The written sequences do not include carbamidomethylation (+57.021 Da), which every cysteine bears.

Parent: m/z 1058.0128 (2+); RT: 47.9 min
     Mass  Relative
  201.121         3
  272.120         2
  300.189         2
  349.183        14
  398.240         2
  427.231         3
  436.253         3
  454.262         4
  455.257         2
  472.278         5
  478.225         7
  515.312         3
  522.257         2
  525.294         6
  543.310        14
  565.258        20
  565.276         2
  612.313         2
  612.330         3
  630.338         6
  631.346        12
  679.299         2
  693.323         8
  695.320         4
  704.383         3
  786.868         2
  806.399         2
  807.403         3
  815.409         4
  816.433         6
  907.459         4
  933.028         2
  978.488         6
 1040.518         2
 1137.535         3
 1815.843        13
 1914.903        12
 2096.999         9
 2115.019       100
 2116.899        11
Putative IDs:
1) TVVTAASGQYETTLQSEMAK (0.99)
Elemental formula: C89H147N23O34S
Error: -4.3 ppm
Backbone bonds with an ion: 13 of 19
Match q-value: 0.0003
Neutral mass: 2114.011 Da
Residues the ladder does not order: T1-V2, T4-A5, G8-Q9, E11-T12, M18-K20
Labelled peaks: [(201.12, "b2"), (300.19, "b3"), (349.18, "y3"), (454.26, "b5-H2O"), (472.28, "b5"), (478.23, "y4"), (515.31, "a6"), (525.29, "b6-H2O"), (543.31, "b6"), (565.26, "y5"), (612.33, "b7-H2O"), (630.34, "b7"), (693.32, "y6"), (786.87, "y14++"), (806.40, "y7"), (815.41, "b9"), (907.46, "y8"), (978.49, "b10"), (1137.54, "y10"), (1815.84, "y17"), (1914.90, "y18"), (2115.02, "prec")]

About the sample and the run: The protease used was trypsin.